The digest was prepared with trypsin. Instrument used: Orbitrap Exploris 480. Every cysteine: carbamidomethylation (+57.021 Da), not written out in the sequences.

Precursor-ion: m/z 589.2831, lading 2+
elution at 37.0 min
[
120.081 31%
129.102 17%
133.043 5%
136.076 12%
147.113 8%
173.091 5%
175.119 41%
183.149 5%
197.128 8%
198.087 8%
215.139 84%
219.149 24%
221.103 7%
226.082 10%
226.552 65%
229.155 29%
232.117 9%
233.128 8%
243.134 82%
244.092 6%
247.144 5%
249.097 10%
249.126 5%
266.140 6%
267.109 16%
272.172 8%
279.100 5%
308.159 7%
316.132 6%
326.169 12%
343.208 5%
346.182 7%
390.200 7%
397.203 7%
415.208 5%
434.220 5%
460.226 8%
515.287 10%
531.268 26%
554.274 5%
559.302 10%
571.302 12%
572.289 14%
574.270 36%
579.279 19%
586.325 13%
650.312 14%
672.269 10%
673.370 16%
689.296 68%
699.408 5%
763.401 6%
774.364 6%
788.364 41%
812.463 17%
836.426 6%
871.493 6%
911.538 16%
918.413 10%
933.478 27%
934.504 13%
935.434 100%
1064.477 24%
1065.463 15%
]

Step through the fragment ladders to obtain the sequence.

The precursor at m/z 589.2831, charge 2+, has a neutral mass of 1176.552 Da.

y fragments, read from the C-terminus, starting with one water and one proton (19.018):
y1 175.119: +156.101 = R
y3 346.182: +171.063 = tentatively G + N, order unknown
y4 460.226: +114.044 = N
y5 574.270: +114.044 = N
y6 689.296: +115.026 = D
y7 788.364: +99.068 = V
y8 935.434: +147.070 = F
y9 1064.477: +129.043 = E
From the end of the y ladder to the whole peptide (MH+): 113.08 = L/I

From a start of one proton (1.007), the b ions read from the N-terminal end:
b2 243.134: +242.127 = tentatively E + L/I, or K + N, order unknown
b3 390.200: +147.066 = F

Putting the steps together: LEFVDNN<gap 171.063>R. This is not a full sequence. L = Leu or Ile.

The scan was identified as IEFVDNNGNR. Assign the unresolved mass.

GN accounts for the 171.063 gap (calc. 171.064).
The peptide's calculated mass is 1176.552 Da.

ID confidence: secure
Assignments:
120.08 → F immonium
175.12 → y1
215.14 → a2
219.15 → internal FV-CO
243.13 → b2
247.14 → internal FV
346.18 → y3
390.20 → b3
460.23 → y4
574.27 → y5
672.27 → y6-NH3
689.30 → y6
788.36 → y7
918.41 → y8-NH3
935.43 → y8
1064.48 → y9